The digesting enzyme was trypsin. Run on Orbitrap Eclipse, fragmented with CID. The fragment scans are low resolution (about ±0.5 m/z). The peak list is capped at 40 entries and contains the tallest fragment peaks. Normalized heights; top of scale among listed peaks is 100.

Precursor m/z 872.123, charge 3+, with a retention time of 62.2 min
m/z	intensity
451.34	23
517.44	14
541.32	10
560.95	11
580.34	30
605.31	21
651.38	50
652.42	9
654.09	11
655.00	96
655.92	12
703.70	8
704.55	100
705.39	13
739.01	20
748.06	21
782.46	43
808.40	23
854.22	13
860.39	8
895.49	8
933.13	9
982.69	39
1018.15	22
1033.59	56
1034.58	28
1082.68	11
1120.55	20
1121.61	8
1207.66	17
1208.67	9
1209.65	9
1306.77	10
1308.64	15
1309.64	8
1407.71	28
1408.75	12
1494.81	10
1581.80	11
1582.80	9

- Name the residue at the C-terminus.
  K (lysine).

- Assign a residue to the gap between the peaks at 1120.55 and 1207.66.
  The gap equals 87.11 and corresponds to serine (S), which has a residue mass of 87.03.

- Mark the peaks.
  - y1, 451.34
- y2, 580.34
- y3, 651.38
- y7, 1033.59
- y7++, 517.44
- y8, 1120.55
- y8++, 560.95
- y9, 1207.66
- y10, 1306.77
- y10++, 654.09
- y11++, 703.70
- y14++, 860.39
- b5, 895.49
- b7++, 541.32
- b8, 1209.65
- b8++, 605.31
- b9, 1308.64
- b9++, 655.00
- b10, 1407.71
- b10++, 704.55
- b11, 1494.81
- b11++, 748.06
- b12, 1581.80
- b15++, 933.13
- b16++, 982.69
- b17++, 1018.15
- b18++, 1082.68
- b11-H2O++, 739.01
- b12-H2O++, 782.46
- y3 13C, 652.42
- y7 13C, 1034.58
- y8 13C, 1121.61
- y9 13C, 1208.67
- b9 13C, 1309.64
- b10 13C, 1408.75
- b12 13C, 1582.80

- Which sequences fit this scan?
  [TMTpro]-EFQDAGEQVVSSPADVAEK[TMTpro] (firm)

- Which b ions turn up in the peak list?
  b5, b7, b8, b9, b10, b11, b12, b15, b16, b17 and b18.

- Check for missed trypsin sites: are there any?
  The peptide contains none.